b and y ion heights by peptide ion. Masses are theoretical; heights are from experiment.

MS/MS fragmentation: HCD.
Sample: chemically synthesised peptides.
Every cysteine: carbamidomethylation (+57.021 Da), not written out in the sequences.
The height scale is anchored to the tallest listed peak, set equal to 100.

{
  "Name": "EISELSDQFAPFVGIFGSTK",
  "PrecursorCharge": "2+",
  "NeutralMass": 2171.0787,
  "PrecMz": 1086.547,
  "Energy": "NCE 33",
  "Mz": [1052.578, 709.388, 539.282, 1123.615, 330.166, 459.209, 392.214, 1270.683, 243.134, 808.456, 1600.801, 652.366, 248.160, 572.293, 955.525, 1513.769, 335.193, 1398.742, 659.325, 774.352, 902.410, 147.113, 1049.479, 562.311, 1120.516],
  "intensity": [100.0, 49.0, 47.0, 43.0, 28.0, 24.0, 21.0, 21.0, 16.0, 16.0, 10.0, 8.0, 6.0, 6.0, 6.0, 6.0, 5.0, 5.0, 4.0, 4.0, 4.0, 3.0, 3.0, 2.0, 2.0],
  "ion": ["y10+", "y7+", "y5+", "y11+", "b3+", "b4+", "y4+", "y12+", "b2+", "y8+", "y15+", "y6+", "y2+", "b5+", "y9+", "y14+", "y3+", "y13+", "b6+", "b7+", "b8+", "y1+", "b9+", "y11++", "b10+"]
}

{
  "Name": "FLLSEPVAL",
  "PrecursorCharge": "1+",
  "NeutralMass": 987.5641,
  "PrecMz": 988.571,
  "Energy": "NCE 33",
  "Mz": [399.260, 261.160, 203.139, 374.244, 302.207, 461.276, 590.318, 132.102, 687.371, 615.335, 786.440, 857.477],
  "intensity": [100.0, 97.0, 17.0, 16.0, 8.0, 8.0, 5.0, 2.0, 2.0, 1.0, 1.0, 1.0],
  "ion": ["y4+", "b2+", "y2+", "b3+", "y3+", "b4+", "b5+", "y1+", "b6+", "y6+", "b7+", "b8+"]
}

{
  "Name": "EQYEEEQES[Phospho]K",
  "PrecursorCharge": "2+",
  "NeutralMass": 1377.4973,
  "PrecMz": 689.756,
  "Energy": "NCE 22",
  "Mz": [1121.403, 829.298, 958.340, 258.108, 561.205, 700.255, 443.154, 571.212, 314.111, 421.172, 679.257, 550.214, 625.235, 808.300, 147.113, 479.674],
  "intensity": [100.0, 65.0, 59.0, 52.0, 46.0, 46.0, 18.0, 18.0, 14.0, 7.0, 7.0, 6.0, 5.0, 5.0, 3.0, 3.0],
  "ion": ["y8+", "y6+", "y7+", "b2+", "y8++", "y5+", "y3+", "y4+", "y2+", "b3+", "b5+", "b4+", "y9++", "b6+", "y1+", "y7++"]
}

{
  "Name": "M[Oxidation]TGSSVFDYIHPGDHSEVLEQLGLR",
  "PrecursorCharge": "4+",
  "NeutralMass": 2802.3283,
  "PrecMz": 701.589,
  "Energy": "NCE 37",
  "Mz": [715.410, 775.402, 828.494, 586.367, 249.090, 1549.797, 1143.637, 345.224, 927.562, 1056.605, 175.119, 458.309, 1280.696, 676.303, 843.932, 1113.053, 1039.519, 1452.744, 1395.723, 640.852, 698.365, 982.005, 841.340],
  "intensity": [100.0, 100.0, 97.9, 62.7, 58.5, 54.2, 45.8, 44.7, 44.7, 38.3, 34.0, 27.7, 27.7, 22.3, 22.3, 21.3, 14.9, 12.8, 7.4, 6.4, 6.4, 6.4, 5.3],
  "ion": ["y6+", "y14++", "y7+", "y5+", "b2+", "y14+", "y10+", "y3+", "y8+", "y9+", "y1+", "y4+", "y11+", "b12++", "y15++", "y19++", "y18++", "y13+", "y12+", "y11++", "y12++", "y17++", "b8+"]
}

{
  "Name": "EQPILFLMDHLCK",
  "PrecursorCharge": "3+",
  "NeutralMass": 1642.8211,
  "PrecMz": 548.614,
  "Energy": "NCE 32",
  "Mz": [1176.590, 1063.506, 916.438, 803.354, 588.799, 693.867, 258.108, 672.313, 307.143, 532.257, 557.286, 458.723, 645.341, 420.228, 147.113, 402.181, 1289.674, 279.147, 336.660, 581.329],
  "intensity": [100.0, 98.9, 95.6, 94.4, 68.9, 67.8, 45.6, 45.6, 44.4, 43.3, 42.2, 30.0, 26.7, 22.2, 15.6, 12.2, 11.1, 7.8, 2.2, 2.2],
  "ion": ["y9+", "y8+", "y7+", "y6+", "y9++", "y11++", "b2+", "y5+", "y2+", "y8++", "y4+", "y7++", "y10++", "y3+", "y1+", "y6++", "y10+", "y4++", "y5++", "b5+"]
}

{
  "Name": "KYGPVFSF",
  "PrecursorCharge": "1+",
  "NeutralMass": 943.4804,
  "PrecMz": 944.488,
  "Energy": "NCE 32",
  "Mz": [545.308, 692.377, 596.308, 400.187, 653.329, 779.409, 349.187, 816.393, 253.118, 292.166, 166.086],
  "intensity": [100.0, 93.0, 91.0, 90.0, 84.0, 57.0, 32.0, 29.0, 27.0, 19.0, 12.0],
  "ion": ["b5+", "b6+", "y5+", "y3+", "y6+", "b7+", "b3+", "y7+", "y2+", "b2+", "y1+"]
}

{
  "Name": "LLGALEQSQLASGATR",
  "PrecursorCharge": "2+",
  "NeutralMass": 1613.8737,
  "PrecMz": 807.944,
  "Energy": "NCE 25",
  "Mz": [1147.570, 890.469, 1018.528, 562.294, 355.234, 491.257, 1260.654, 675.378, 694.860, 803.437, 1388.713, 404.225, 284.197, 468.318, 227.175, 597.361, 751.402, 725.419, 276.167, 940.510, 1053.594, 630.831, 1124.631, 812.451, 175.119, 347.204, 1331.691, 666.349, 574.289, 1211.663, 509.767, 1339.722, 1268.684, 1440.769],
  "intensity": [100.0, 89.0, 80.0, 68.0, 66.0, 63.0, 50.0, 46.0, 40.0, 38.0, 36.0, 31.0, 29.0, 29.0, 22.0, 20.0, 20.0, 17.0, 16.0, 13.0, 12.0, 11.0, 10.0, 9.0, 8.0, 7.0, 7.0, 6.0, 5.0, 4.0, 3.0, 3.0, 1.0, 1.0],
  "ion": ["y11+", "y9+", "y10+", "y6+", "b4+", "y5+", "y12+", "y7+", "y14++", "y8+", "y14+", "y4+", "b3+", "b5+", "b2+", "b6+", "y15++", "b7+", "y2+", "b9+", "b10+", "y12++", "b11+", "b8+", "y1+", "y3+", "y13+", "y13++", "y11++", "b12+", "y10++", "b14+", "b13+", "b15+"]
}

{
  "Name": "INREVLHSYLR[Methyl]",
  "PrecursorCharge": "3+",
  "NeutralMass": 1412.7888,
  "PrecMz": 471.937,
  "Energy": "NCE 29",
  "Mz": [552.314, 725.430, 345.190, 612.346, 689.373, 431.748, 465.282, 650.860, 189.135, 475.264, 513.278, 613.338, 302.219, 306.677, 401.732, 451.266, 593.838, 802.457],
  "intensity": [100.0, 69.0, 39.0, 32.0, 29.0, 20.0, 20.0, 20.0, 15.0, 10.0, 10.0, 8.0, 6.0, 3.0, 3.0, 2.0, 2.0, 2.0],
  "ion": ["y4+", "b6+", "y5++", "b5+", "y5+", "b7++", "y3+", "y10++", "y1+", "b8++", "b4+", "b10++", "y2+", "b5++", "y6++", "y7++", "y9++", "y6+"]
}

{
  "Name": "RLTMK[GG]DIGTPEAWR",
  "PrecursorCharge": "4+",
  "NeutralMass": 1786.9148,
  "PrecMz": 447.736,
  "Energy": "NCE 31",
  "Mz": [432.235, 329.669, 561.278, 658.331, 361.198, 371.240, 175.119, 502.281, 430.226, 859.445, 270.192, 515.279, 565.803, 486.768, 216.621, 372.713, 614.329, 816.400, 972.530, 1029.551],
  "intensity": [100.0, 87.0, 71.0, 70.0, 33.0, 26.0, 22.0, 22.0, 19.0, 15.0, 13.0, 9.0, 7.0, 5.0, 4.0, 4.0, 4.0, 4.0, 4.0, 4.0],
  "ion": ["y3+", "y5++", "y4+", "y5+", "y2+", "b3+", "y1+", "b4+", "b6++", "b6+", "b2+", "b8++", "b9++", "b7++", "y3++", "b5++", "b10++", "y7+", "b7+", "b8+"]
}

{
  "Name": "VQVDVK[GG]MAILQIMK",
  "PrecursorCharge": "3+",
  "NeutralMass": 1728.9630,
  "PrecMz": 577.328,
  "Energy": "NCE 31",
  "Mz": [228.134, 816.501, 632.380, 947.542, 745.464, 751.925, 595.343, 442.230, 519.296, 644.878, 278.153, 541.298, 391.237, 147.113, 327.203, 783.436, 702.391, 1189.680, 985.514, 316.694, 373.236, 392.222, 815.955, 914.476, 1098.598, 474.274],
  "intensity": [100.0, 79.0, 69.0, 69.0, 56.0, 35.0, 31.0, 26.0, 24.0, 24.0, 22.0, 20.0, 19.0, 14.0, 14.0, 10.0, 8.0, 8.0, 7.0, 5.0, 5.0, 4.0, 4.0, 4.0, 4.0, 3.0],
  "ion": ["b2+", "y7+", "y5+", "y8+", "y6+", "y12++", "y9++", "b4+", "y4+", "y10++", "y2+", "b5+", "y3+", "y1+", "b3+", "b6+", "y11++", "y9+", "b8+", "y5++", "y6++", "b6++", "y13++", "b7+", "b9+", "y8++"]
}

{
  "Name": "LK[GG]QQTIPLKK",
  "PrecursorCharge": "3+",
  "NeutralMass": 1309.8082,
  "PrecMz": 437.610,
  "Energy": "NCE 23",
  "Mz": [485.345, 713.394, 243.176, 357.201, 598.429, 612.346, 826.478, 275.208, 599.369, 413.743, 699.476, 306.677, 388.292, 484.288, 147.113, 299.718, 356.229, 478.300],
  "intensity": [100.0, 27.0, 16.0, 15.0, 6.0, 5.0, 5.0, 4.0, 4.0, 3.0, 3.0, 2.0, 2.0, 2.0, 1.0, 1.0, 1.0, 1.0],
  "ion": ["y4+", "b5+", "y4++", "b5++", "y5+", "b4+", "b6+", "y2+", "y9++", "b6++", "y6+", "b4++", "y3+", "b3+", "y1+", "y5++", "b2+", "y8++"]
}